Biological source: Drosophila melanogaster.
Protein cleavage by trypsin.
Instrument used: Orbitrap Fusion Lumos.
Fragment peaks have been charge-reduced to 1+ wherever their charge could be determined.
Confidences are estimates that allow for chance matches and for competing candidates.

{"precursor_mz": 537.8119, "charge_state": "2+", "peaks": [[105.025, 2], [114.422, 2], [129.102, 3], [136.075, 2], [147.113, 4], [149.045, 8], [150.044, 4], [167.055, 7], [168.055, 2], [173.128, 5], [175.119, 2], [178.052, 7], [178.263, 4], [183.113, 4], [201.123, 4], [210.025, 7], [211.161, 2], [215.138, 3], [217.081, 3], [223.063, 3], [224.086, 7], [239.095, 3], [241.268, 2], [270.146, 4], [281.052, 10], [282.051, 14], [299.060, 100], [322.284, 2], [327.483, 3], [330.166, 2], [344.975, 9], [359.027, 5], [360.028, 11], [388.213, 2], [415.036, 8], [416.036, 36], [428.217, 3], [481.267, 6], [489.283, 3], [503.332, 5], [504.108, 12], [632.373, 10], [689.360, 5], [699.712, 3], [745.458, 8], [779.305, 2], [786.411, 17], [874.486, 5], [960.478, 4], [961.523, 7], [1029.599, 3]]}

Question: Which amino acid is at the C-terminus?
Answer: K = lysine.

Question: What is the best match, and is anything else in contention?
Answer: LSELESLRK
Confidence: firm, 99%

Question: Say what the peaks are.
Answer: 147.113 -> y1; 503.332 -> y4; 632.373 -> y5; 745.458 -> y6; 961.523 -> y8; 481.267 -> y8++; 201.123 -> b2; 330.166 -> b3; 129.102 -> y1-H2O; 183.113 -> b2-H2O; 173.128 -> a2

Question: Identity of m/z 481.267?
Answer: The ion y8++ accounts for m/z 481.267: the last 8 residues (SELESLRK), charge 2+.

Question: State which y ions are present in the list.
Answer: y1, y4, y5, y6 and y8.

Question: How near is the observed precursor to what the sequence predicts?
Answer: Against the calculated m/z of 537.8113, the error is +1.1 ppm.

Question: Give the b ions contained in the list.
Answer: b2 and b3.